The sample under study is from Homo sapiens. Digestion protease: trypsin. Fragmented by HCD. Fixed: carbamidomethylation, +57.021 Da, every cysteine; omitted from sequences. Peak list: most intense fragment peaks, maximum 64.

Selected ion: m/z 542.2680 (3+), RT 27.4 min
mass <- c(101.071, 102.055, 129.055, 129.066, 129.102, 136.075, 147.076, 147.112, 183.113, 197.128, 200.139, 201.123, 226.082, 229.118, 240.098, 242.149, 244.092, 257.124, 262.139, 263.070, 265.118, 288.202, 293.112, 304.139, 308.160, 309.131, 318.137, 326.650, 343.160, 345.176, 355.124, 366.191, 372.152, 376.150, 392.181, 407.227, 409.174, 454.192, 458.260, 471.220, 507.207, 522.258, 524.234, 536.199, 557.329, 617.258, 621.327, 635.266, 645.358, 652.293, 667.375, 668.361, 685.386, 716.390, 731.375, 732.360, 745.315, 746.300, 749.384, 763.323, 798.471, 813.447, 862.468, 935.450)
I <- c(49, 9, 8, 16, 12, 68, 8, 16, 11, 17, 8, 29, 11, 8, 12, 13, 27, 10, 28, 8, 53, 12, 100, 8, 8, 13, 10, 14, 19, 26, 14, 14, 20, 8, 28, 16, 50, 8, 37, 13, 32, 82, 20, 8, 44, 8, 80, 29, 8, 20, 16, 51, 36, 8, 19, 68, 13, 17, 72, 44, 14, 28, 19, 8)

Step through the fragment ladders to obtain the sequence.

The 3+ precursor ion, m/z 542.2680, has neutral mass 1623.782 Da.

The y ions, taken from the C-terminus, build up from water plus a proton (19.018):
y1 147.112: +128.094 = K
y2 262.139: +115.027 = D
y3 409.174: +147.035 = M(+15.99)
y4 522.258: +113.084 = L/I
y5 621.327: +99.069 = V
y6 749.384: +128.057 = Q
y7 862.468: +113.084 = L/I
Delta (MH+ - last y): 762.32 = residues left unassigned

The b ladder begins at 1.007 (a proton) and is read from the N-terminus:
b2 293.112: +292.105 = a gap that could be E + Y
b3 392.181: +99.069 = V
b4 507.207: +115.026 = D
b5 635.266: +128.059 = Q
b6 763.323: +128.057 = Q

These singly charged ions give only part of the sequence: <gap 292.105>VDQQLQVLM(ox)DK. L is written for L/I.

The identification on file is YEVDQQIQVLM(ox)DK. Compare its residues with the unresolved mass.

292.105: YE, 292.106 by calculation
Total: 1623.781 Da calculated, 1623.782 Da from the precursor.

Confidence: 0.99
Assigned peaks: 101.071 is immonium Q, 102.055 is immonium E, 129.102 is y1-H2O, 136.075 is immonium Y, 147.112 is y1, 201.123 is internal-EV-CO, 229.118 is internal-EV, 242.149 is internal-QI, 244.092 is internal-DQ, 257.124 is internal-QQ, 262.139 is y2, 263.070 is internal-M(ox)D, 265.118 is a2, 293.112 is b2, 343.160 is internal-VDQ, 345.176 is y3-CH4SO, 366.191 is y6-H2O^2, 372.152 is internal-DQQ, 376.150 is internal-LM(ox)D, 392.181 is b3, 409.174 is y3, 458.260 is y4-CH4SO, 471.220 is internal-VDQQ, 507.207 is b4, 522.258 is y4, 557.329 is y5-CH4SO, 617.258 is b5-H2O, 621.327 is y5, 635.266 is b5, 685.386 is y6-CH4SO, 732.360 is y6-NH3, 745.315 is b6-H2O, 746.300 is b6-NH3, 749.384 is y6, 763.323 is b6, 798.471 is y7-CH4SO, 862.468 is y7